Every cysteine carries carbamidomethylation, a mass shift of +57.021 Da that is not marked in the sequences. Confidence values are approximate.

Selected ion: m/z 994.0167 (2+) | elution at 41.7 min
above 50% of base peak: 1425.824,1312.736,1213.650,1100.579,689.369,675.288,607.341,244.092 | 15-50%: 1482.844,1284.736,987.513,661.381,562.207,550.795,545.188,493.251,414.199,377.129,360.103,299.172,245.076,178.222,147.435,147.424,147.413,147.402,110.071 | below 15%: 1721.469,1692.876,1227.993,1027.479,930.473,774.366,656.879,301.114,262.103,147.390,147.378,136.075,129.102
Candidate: GLGAGHPVPSGGILVLGQDQD
Estimated probability: 0.99
Alternative assignments: none
Modifications: none; Molecular formula: C86H139N25O29; Calculated monoisotopic mass: 1986.0171 Da; Precursor error: +0.9 ppm; Intensity explained: 83%; Measured neutral mass: 1986.019 Da; Cleavage: one end was not made by the enzyme; Residues the ladder does not order: G1-A4, G5-H6, P7-V8, P9-G11, Q20-D21
Annotated peaks: Imm-H (110.071) | y2-H2O+ (244.092) | y2-NH3+ (245.076) | y2+ (262.103) | b4+ (299.172) | int(GQD) (301.114) | y3-NH3+ (360.103) | y3+ (377.129) | int(LGQD) (414.199) | b6+ (493.251) | y5-NH3+ (545.188) | b13++ (550.795) | y5+ (562.207) | b14++ (607.341) | b15++ (656.879) | a8+ (661.381) | y6+ (675.288) | b8+ (689.369) | y7+ (774.366) | b11+ (930.473) | b12+ (987.513) | b13+ (1100.579) | b14+ (1213.650) | a15+ (1284.736) | b15+ (1312.736) | b16+ (1425.824) | b17+ (1482.844)

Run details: Fragmentation was carried out by HCD, with Orbitrap Fusion ETD as the instrument. These are synthetic peptides, not a digest.